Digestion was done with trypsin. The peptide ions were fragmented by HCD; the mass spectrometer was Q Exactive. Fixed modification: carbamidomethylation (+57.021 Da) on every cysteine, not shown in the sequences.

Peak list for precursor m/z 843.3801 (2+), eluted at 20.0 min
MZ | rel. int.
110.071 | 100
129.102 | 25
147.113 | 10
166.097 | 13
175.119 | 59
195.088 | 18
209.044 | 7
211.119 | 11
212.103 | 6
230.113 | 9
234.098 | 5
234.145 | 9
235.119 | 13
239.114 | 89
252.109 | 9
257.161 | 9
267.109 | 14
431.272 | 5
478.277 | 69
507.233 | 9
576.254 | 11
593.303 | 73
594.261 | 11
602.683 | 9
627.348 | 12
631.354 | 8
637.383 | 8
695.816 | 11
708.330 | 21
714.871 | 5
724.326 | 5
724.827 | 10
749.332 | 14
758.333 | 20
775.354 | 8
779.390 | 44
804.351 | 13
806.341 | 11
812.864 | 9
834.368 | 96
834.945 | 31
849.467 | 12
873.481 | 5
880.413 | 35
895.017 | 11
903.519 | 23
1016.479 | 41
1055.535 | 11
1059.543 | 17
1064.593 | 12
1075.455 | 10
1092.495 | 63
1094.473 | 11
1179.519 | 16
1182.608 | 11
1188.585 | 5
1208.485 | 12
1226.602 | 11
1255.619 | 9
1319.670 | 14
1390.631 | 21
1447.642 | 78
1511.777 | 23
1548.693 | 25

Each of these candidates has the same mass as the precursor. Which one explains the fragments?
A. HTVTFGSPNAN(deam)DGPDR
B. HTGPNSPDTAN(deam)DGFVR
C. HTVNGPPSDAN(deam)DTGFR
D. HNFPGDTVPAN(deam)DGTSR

Answer: B
For the b and y ions, the match counts are 5 for A, 17 for B, 5 for C and 4 for D.

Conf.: 0.99
Annotation:
110.071: Imm-H
175.119: y1
211.119: a2
212.103: PN internal
239.114: b2
257.161: y2-NH3
478.277: y4
507.233: b5
576.254: b6-H2O
593.303: y5
594.261: b6
695.816: y13^2
708.330: y6
724.326: y14^2
806.341: b8
834.368: precursor-H2O^2
880.413: y8
1092.495: y10
1179.519: y11
1208.485: b12
1390.631: y13
1447.642: y14
1548.693: y15